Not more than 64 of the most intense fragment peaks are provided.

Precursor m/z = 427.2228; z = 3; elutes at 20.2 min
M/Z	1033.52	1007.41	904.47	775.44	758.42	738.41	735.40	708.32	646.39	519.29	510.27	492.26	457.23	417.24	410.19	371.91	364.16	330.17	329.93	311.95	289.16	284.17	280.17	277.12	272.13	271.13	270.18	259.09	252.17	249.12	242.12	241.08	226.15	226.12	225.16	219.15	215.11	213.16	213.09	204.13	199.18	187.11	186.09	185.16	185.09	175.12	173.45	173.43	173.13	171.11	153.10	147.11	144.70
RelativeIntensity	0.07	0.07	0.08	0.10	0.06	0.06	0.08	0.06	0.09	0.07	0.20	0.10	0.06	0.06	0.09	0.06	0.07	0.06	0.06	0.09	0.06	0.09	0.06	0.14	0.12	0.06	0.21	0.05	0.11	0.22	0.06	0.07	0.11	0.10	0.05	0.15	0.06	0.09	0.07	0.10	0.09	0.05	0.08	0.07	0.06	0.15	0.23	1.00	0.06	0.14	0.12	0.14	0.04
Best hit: VFEEESNKLGK (high)
Formula: C56H90N14O20; Calculated monoisotopic mass: 1278.6456 Da; Intensity explained: 14%; Bond coverage: 6 of 10; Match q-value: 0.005; Neutral mass: 1278.647 Da; Order not fixed by the main ion series: V1-F2, S6-L9
Peak assignments:
a_2 219.15
y_1 147.11
y_7 775.44
y_2 204.13
y_6 646.39
y_8 904.47
y_9 1033.52
y_2-17 187.11

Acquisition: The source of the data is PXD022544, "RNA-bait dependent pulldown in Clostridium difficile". Species of origin: Clostridioides difficile 630. The sample: strain: 630; material: cell lysate; extract: RNA-bait pull-down eluate (streptavidin beads). Digestion was done with trypsin. The measurements used Orbitrap Fusion as the mass spectrometer and HCD for fragmentation.